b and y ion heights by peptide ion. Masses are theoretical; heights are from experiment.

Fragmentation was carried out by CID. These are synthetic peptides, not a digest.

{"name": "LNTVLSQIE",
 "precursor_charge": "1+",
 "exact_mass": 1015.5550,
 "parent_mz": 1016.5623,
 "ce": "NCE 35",
 "data": [
  {"peak_mz": 329.182, "intensity": 4, "label": "b3"},
  {"peak_mz": 389.203, "intensity": 1, "label": "y3"},
  {"peak_mz": 428.250, "intensity": 5, "label": "b4"},
  {"peak_mz": 476.235, "intensity": 6, "label": "y4"},
  {"peak_mz": 541.334, "intensity": 14, "label": "b5"},
  {"peak_mz": 589.319, "intensity": 14, "label": "y5"},
  {"peak_mz": 628.366, "intensity": 5, "label": "b6"},
  {"peak_mz": 688.388, "intensity": 3, "label": "y6"},
  {"peak_mz": 756.425, "intensity": 41, "label": "b7"},
  {"peak_mz": 789.435, "intensity": 5, "label": "y7"},
  {"peak_mz": 869.509, "intensity": 100, "label": "b8"}
]}

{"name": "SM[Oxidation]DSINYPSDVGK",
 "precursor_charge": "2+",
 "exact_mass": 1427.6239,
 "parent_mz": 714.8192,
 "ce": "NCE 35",
 "data": [
  {"peak_mz": 204.134, "intensity": 2, "label": "y2"},
  {"peak_mz": 235.075, "intensity": 4, "label": "b2"},
  {"peak_mz": 303.203, "intensity": 5, "label": "y3"},
  {"peak_mz": 350.102, "intensity": 6, "label": "b3"},
  {"peak_mz": 418.230, "intensity": 2, "label": "y4"},
  {"peak_mz": 437.134, "intensity": 5, "label": "b4"},
  {"peak_mz": 496.756, "intensity": 2, "label": "y9^2+"},
  {"peak_mz": 505.262, "intensity": 4, "label": "y5"},
  {"peak_mz": 550.218, "intensity": 6, "label": "b5"},
  {"peak_mz": 602.314, "intensity": 100, "label": "y6"},
  {"peak_mz": 664.261, "intensity": 11, "label": "b6"},
  {"peak_mz": 765.378, "intensity": 32, "label": "y7"},
  {"peak_mz": 827.324, "intensity": 32, "label": "b7"},
  {"peak_mz": 879.421, "intensity": 47, "label": "y8"},
  {"peak_mz": 992.505, "intensity": 11, "label": "y9"},
  {"peak_mz": 1079.537, "intensity": 8, "label": "y10"},
  {"peak_mz": 1126.436, "intensity": 5, "label": "b10"},
  {"peak_mz": 1194.564, "intensity": 19, "label": "y11"},
  {"peak_mz": 1225.504, "intensity": 11, "label": "b11"},
  {"peak_mz": 1282.526, "intensity": 1, "label": "b12"}
]}

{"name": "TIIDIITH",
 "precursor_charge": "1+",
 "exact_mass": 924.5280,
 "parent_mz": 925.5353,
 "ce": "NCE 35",
 "data": [
  {"peak_mz": 328.223, "intensity": 7, "label": "b3"},
  {"peak_mz": 370.208, "intensity": 39, "label": "y3"},
  {"peak_mz": 443.250, "intensity": 72, "label": "b4"},
  {"peak_mz": 483.293, "intensity": 39, "label": "y4"},
  {"peak_mz": 556.334, "intensity": 100, "label": "b5"},
  {"peak_mz": 598.320, "intensity": 29, "label": "y5"},
  {"peak_mz": 669.418, "intensity": 43, "label": "b6"},
  {"peak_mz": 711.404, "intensity": 30, "label": "y6"},
  {"peak_mz": 770.466, "intensity": 49, "label": "b7"}
]}

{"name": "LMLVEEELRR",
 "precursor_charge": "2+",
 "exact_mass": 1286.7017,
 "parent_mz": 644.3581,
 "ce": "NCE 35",
 "data": [
  {"peak_mz": 245.132, "intensity": 58, "label": "b2"},
  {"peak_mz": 331.220, "intensity": 5, "label": "y2"},
  {"peak_mz": 351.698, "intensity": 25, "label": "y5^2+"},
  {"peak_mz": 358.216, "intensity": 40, "label": "b3"},
  {"peak_mz": 416.220, "intensity": 6, "label": "y6^2+"},
  {"peak_mz": 444.304, "intensity": 39, "label": "y3"},
  {"peak_mz": 457.284, "intensity": 14, "label": "b4"},
  {"peak_mz": 465.754, "intensity": 26, "label": "y7^2+"},
  {"peak_mz": 522.296, "intensity": 57, "label": "y8^2+"},
  {"peak_mz": 557.302, "intensity": 10, "label": "b9^2+"},
  {"peak_mz": 573.347, "intensity": 38, "label": "y4"},
  {"peak_mz": 586.327, "intensity": 15, "label": "b5"},
  {"peak_mz": 587.816, "intensity": 44, "label": "y9^2+"},
  {"peak_mz": 702.389, "intensity": 41, "label": "y5"},
  {"peak_mz": 715.370, "intensity": 8, "label": "b6"},
  {"peak_mz": 831.432, "intensity": 29, "label": "y6"},
  {"peak_mz": 844.412, "intensity": 11, "label": "b7"},
  {"peak_mz": 930.500, "intensity": 14, "label": "y7"},
  {"peak_mz": 957.496, "intensity": 4, "label": "b8"},
  {"peak_mz": 1043.584, "intensity": 12, "label": "y8"},
  {"peak_mz": 1113.597, "intensity": 100, "label": "b9"}
]}

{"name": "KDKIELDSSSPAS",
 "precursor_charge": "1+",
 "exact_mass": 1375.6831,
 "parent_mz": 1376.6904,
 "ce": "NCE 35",
 "data": [
  {"peak_mz": 485.308, "intensity": 1, "label": "b4"},
  {"peak_mz": 614.351, "intensity": 4, "label": "b5"},
  {"peak_mz": 727.435, "intensity": 11, "label": "b6"},
  {"peak_mz": 763.347, "intensity": 1, "label": "y8"},
  {"peak_mz": 842.462, "intensity": 39, "label": "b7"},
  {"peak_mz": 892.389, "intensity": 2, "label": "y9"},
  {"peak_mz": 929.494, "intensity": 12, "label": "b8"},
  {"peak_mz": 1005.474, "intensity": 1, "label": "y10"},
  {"peak_mz": 1016.526, "intensity": 24, "label": "b9"},
  {"peak_mz": 1103.558, "intensity": 100, "label": "b10"},
  {"peak_mz": 1133.568, "intensity": 19, "label": "y11"},
  {"peak_mz": 1200.611, "intensity": 4, "label": "b11"},
  {"peak_mz": 1248.595, "intensity": 9, "label": "y12"},
  {"peak_mz": 1271.648, "intensity": 44, "label": "b12"}
]}

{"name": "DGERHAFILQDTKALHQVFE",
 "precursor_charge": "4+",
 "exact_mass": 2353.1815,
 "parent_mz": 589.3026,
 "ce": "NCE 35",
 "data": [
  {"peak_mz": 295.129, "intensity": 27, "label": "y2"},
  {"peak_mz": 298.133, "intensity": 2, "label": "b5^2+"},
  {"peak_mz": 302.098, "intensity": 1, "label": "b3"},
  {"peak_mz": 333.651, "intensity": 8, "label": "b6^2+"},
  {"peak_mz": 358.198, "intensity": 1, "label": "y9^3+"},
  {"peak_mz": 389.868, "intensity": 5, "label": "b10^3+"},
  {"peak_mz": 394.197, "intensity": 3, "label": "y3"},
  {"peak_mz": 407.186, "intensity": 17, "label": "b7^2+"},
  {"peak_mz": 428.211, "intensity": 1, "label": "b11^3+"},
  {"peak_mz": 458.199, "intensity": 3, "label": "b4"},
  {"peak_mz": 461.893, "intensity": 3, "label": "b12^3+"},
  {"peak_mz": 463.728, "intensity": 35, "label": "b8^2+"},
  {"peak_mz": 486.269, "intensity": 3, "label": "y8^2+"},
  {"peak_mz": 504.592, "intensity": 5, "label": "b13^3+"},
  {"peak_mz": 514.616, "intensity": 3, "label": "y13^3+"},
  {"peak_mz": 520.270, "intensity": 24, "label": "b9^2+"},
  {"peak_mz": 522.256, "intensity": 9, "label": "y4"},
  {"peak_mz": 528.271, "intensity": 24, "label": "b14^3+"},
  {"peak_mz": 536.793, "intensity": 72, "label": "y9^2+"},
  {"peak_mz": 563.638, "intensity": 6, "label": "y14^3+"},
  {"peak_mz": 565.965, "intensity": 8, "label": "b15^3+"},
  {"peak_mz": 595.258, "intensity": 3, "label": "b5"},
  {"peak_mz": 611.652, "intensity": 20, "label": "b16^3+"},
  {"peak_mz": 633.004, "intensity": 7, "label": "y16^3+"},
  {"peak_mz": 641.812, "intensity": 100, "label": "b11^2+"},
  {"peak_mz": 654.338, "intensity": 19, "label": "b17^3+"},
  {"peak_mz": 658.336, "intensity": 7, "label": "y11^2+"},
  {"peak_mz": 659.315, "intensity": 6, "label": "y5"},
  {"peak_mz": 666.295, "intensity": 10, "label": "b6"},
  {"peak_mz": 685.037, "intensity": 4, "label": "y17^3+"},
  {"peak_mz": 687.361, "intensity": 28, "label": "b18^3+"},
  {"peak_mz": 692.336, "intensity": 13, "label": "b12^2+"},
  {"peak_mz": 714.878, "intensity": 16, "label": "y12^2+"},
  {"peak_mz": 728.052, "intensity": 5, "label": "y18^3+"},
  {"peak_mz": 736.383, "intensity": 44, "label": "b19^3+"},
  {"peak_mz": 747.059, "intensity": 3, "label": "y19^3+"},
  {"peak_mz": 756.384, "intensity": 6, "label": "b13^2+"},
  {"peak_mz": 771.420, "intensity": 17, "label": "y13^2+"},
  {"peak_mz": 772.399, "intensity": 7, "label": "y6"},
  {"peak_mz": 791.902, "intensity": 3, "label": "b14^2+"},
  {"peak_mz": 813.364, "intensity": 8, "label": "b7"},
  {"peak_mz": 843.436, "intensity": 5, "label": "y7"},
  {"peak_mz": 844.954, "intensity": 9, "label": "y14^2+"},
  {"peak_mz": 848.444, "intensity": 4, "label": "b15^2+"},
  {"peak_mz": 880.473, "intensity": 1, "label": "y15^2+"},
  {"peak_mz": 916.974, "intensity": 4, "label": "b16^2+"},
  {"peak_mz": 926.448, "intensity": 9, "label": "b8"},
  {"peak_mz": 971.531, "intensity": 1, "label": "y8"},
  {"peak_mz": 981.003, "intensity": 1, "label": "b17^2+"},
  {"peak_mz": 1039.532, "intensity": 2, "label": "b9"}
]}